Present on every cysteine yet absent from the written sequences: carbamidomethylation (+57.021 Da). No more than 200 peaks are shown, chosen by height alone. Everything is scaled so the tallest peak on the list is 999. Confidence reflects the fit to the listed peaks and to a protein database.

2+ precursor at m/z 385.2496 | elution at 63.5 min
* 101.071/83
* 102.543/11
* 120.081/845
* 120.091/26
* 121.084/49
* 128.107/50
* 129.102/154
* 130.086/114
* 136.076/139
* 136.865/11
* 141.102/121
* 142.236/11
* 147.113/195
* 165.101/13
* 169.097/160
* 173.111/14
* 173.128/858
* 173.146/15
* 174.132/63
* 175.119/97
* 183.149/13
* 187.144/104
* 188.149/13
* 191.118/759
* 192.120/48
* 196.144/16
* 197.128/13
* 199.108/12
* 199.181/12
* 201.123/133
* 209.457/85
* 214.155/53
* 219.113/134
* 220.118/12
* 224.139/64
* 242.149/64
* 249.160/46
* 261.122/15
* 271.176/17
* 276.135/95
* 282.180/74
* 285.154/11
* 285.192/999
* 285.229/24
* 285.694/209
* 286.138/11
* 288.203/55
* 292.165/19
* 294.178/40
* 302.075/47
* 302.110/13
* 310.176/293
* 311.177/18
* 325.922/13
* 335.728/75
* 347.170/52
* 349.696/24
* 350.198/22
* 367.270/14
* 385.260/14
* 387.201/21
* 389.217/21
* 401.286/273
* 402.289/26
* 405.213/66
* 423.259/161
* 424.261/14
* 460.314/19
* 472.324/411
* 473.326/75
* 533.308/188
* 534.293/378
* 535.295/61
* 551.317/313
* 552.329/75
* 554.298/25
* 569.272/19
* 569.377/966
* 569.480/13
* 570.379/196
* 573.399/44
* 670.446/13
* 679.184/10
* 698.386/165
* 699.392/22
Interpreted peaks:
m/z 175.119: y1
m/z 288.203: y2
m/z 401.286: y3
m/z 472.324: y4
m/z 569.377: y5
m/z 285.192: y5^2+
m/z 201.123: b2
m/z 271.176: y2-NH3
m/z 173.128: a2
m/z 141.102: PA-CO internal
m/z 169.097: PA internal
m/z 282.180: IPA internal
m/z 174.132: a2 iso1
m/z 285.694: y5^2+ iso1
m/z 402.289: y3 iso1
m/z 473.326: y4 iso1
m/z 570.379: y5 iso1
Call: SIPAIIR
Estimated confidence: almost certain
Could also be: -
Mods: none
Error: -1.5 ppm
Intensity explained: 46%
Bond coverage: 5 of 6
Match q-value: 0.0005
Source protein: Chromosome partitioning protein ParB (BSQ49_10730, A0A3S6QR79)
Position in protein: 99-105
Precursor neutral mass: 768.485 Da
Order not fixed by the main ion series: S1-I2

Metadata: Experimental condition: organism: Liquorilactobacillus hordei; strain: TMW 1.1822; material: whole culture cells; treatment: none (single culture); time: 10 hour; medium: water kefir medium. Enzymatic digestion was performed using trypsin. MS/MS on Q Exactive HF, fragmentation by HCD.